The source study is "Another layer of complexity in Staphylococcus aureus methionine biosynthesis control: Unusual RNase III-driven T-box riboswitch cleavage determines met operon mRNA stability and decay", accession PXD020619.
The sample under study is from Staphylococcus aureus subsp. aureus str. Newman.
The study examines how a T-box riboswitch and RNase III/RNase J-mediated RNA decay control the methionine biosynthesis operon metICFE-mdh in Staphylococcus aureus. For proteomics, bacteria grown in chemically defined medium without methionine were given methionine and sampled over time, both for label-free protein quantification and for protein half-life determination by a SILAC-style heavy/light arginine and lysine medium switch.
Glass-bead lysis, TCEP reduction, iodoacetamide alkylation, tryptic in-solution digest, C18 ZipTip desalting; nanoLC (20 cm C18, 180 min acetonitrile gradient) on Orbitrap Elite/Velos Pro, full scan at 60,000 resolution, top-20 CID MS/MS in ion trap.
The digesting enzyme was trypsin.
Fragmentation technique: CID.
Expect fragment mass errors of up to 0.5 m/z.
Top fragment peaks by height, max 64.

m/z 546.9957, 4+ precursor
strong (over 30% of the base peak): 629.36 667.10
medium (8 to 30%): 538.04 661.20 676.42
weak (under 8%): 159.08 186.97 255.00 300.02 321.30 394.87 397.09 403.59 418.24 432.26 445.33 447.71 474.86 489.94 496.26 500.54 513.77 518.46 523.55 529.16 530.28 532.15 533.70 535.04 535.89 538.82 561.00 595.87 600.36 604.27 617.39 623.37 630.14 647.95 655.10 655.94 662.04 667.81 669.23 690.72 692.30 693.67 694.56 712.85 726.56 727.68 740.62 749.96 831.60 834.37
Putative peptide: DALSHYFGSSGQHSSYFER[Label:13C(6)15N(4)]
Conf.: 99%
PTMs: a heavy SILAC label on R19 | Explained intensity: 63% | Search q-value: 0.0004 | Protein match: Signal transduction protein TRAP (traP, Q7A2Q4) | Order not shown by the fragments: D1-A2, S4-H5, G11-R19
Peak identities: {"186.97": "b2", "561.00": "y9(2+)", "604.27": "y10(2+)", "629.36": "y16(3+)", "647.95": "y11(2+)", "661.20": "y17-H2O(3+)", "667.10": "y17(3+)", "676.42": "y12(2+)", "749.96": "y13(2+)", "831.60": "y14(2+)"}